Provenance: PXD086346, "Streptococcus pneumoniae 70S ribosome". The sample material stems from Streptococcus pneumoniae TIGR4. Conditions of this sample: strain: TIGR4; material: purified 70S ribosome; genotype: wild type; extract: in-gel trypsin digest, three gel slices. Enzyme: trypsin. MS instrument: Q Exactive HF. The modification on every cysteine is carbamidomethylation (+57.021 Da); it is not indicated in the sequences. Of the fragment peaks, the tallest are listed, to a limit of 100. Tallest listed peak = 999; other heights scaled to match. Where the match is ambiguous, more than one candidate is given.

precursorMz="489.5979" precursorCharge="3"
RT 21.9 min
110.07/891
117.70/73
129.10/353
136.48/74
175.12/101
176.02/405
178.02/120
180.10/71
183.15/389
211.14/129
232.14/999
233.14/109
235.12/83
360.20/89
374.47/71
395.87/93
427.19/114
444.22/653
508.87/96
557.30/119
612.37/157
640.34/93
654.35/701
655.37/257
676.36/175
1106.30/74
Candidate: KLM(ox)STVHPLPDGR
Assignment confidence: 0.99
Matched intensity: 70% | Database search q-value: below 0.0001 | From protein: P-type Ca(2+) transporter (SP_1551, A0A0H2UQU8) | Protein's organism: Streptococcus pneumoniae | Stretches of unproven order: K1-V6, P10-D11
Peak identities:
110.07,imm. H
175.12,y(1)
183.15,internal PL-CO
211.14,internal PL
232.14,y(2)
235.12,internal HP
427.19,y(4)-NH3
444.22,y(4)
557.30,y(5)
612.37,b(6)-CH4SO
654.35,y(6)
676.36,b(6)